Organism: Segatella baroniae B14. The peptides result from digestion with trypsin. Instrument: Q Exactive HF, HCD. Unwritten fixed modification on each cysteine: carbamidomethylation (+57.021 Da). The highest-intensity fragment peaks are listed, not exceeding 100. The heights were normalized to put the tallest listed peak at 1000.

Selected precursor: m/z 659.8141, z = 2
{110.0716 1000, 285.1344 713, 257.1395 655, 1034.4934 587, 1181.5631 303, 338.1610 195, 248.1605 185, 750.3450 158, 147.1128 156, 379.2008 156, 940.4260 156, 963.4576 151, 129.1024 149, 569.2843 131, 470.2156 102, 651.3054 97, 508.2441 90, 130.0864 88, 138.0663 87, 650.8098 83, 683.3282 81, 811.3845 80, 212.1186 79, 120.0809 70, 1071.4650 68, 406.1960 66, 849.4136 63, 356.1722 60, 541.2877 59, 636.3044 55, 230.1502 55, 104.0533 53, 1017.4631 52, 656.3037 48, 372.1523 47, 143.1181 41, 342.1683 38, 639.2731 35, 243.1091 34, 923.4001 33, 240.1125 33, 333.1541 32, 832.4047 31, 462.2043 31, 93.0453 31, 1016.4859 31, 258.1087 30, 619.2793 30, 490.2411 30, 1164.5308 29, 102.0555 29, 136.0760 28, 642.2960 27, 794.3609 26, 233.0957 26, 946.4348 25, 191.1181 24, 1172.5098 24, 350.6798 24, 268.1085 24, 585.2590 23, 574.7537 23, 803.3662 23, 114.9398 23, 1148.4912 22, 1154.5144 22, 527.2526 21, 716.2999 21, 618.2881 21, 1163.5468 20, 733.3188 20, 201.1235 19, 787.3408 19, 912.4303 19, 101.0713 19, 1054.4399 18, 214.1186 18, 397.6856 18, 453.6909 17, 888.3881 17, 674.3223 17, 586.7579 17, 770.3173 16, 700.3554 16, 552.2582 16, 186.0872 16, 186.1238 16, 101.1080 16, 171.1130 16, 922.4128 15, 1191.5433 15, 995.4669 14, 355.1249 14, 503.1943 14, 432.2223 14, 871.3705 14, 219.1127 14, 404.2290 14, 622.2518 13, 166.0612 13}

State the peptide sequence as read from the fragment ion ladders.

Neutral mass 1317.614 Da (precursor m/z 659.8141, 2+).

Take water plus a proton (19.018) as the start and read the y series from the C-terminus:
y1 147.1128: +128.0950 = K
y2 248.1605: +101.0477 = T
y3 379.2008: +131.0403 = M
y4 508.2441: +129.0433 = E
y5 636.3044: +128.0603 = Q
y6 750.3450: +114.0406 = N
y7 849.4136: +99.0686 = V
y8 963.4576: +114.0440 = N
y9 1034.4934: +71.0358 = A
y10 1181.5631: +147.0697 = F
Taking the last y ion from MH+ leaves 137.06 = H

b series, read from the N-terminus, beginning at a proton (1.007):
b2 285.1344: +284.1271 = possibly F + H
b3 356.1722: +71.0378 = A
b4 470.2156: +114.0434 = N
b5 569.2843: +99.0687 = V
b6 683.3282: +114.0439 = N
b7 811.3845: +128.0563 = Q
b8 940.4260: +129.0415 = E
b9 1071.4650: +131.0390 = M
b10 1172.5098: +101.0448 = T
Last b ion to whole peptide (MH+, less water): 128.10 = K

Match = HFANVNQEMTK, mass (calc.) = 1317.614 Da.

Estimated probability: 99%
Fragment assignments: 101.07 imm(Q), 101.11 imm(K), 102.06 imm(E), 104.05 imm(M), 110.07 imm(H), 120.08 imm(F), 129.10 y1-H2O, 130.09 y1-NH3, 147.11 y1, 186.09 internal AN, 186.12 internal NV-CO, 191.12 internal FA-CO, 214.12 internal NV, 219.11 internal FA, 230.15 y2-H2O, 233.10 internal MT, 243.11 internal NQ, 248.16 y2, 257.14 a2, 258.11 internal QE, 285.13 b2, 333.15 internal FAN, 338.16 b3-H2O, 342.17 b6^2, 356.17 b3, 372.15 internal NQE, 379.20 y3, 397.69 b7-NH3^2, 406.20 b7^2, 432.22 internal FANV, 462.20 b8-NH3^2, 470.22 b4, 503.19 internal NQEM, 508.24 y4, 541.29 a5, 552.26 b5-NH3, 569.28 b5, 586.76 b10^2, 618.29 y5-H2O, 619.28 y5-NH3, 636.30 y5, 650.81 prec-H2O^2, 651.31 prec-NH3^2, 683.33 b6, 733.32 y6-NH3, 750.35 y6, 794.36 b7-NH3, 811.38 b7, 849.41 y7, 912.43 a8, 922.41 b8-H2O, 923.40 b8-NH3, 940.43 b8, 946.43 y8-NH3, 963.46 y8, 1016.49 y9-H2O, 1017.46 y9-NH3, 1034.49 y9, 1054.44 b9-NH3, 1071.47 b9, 1154.51 b10-H2O, 1163.55 y10-H2O, 1164.53 y10-NH3, 1172.51 b10, 1181.56 y10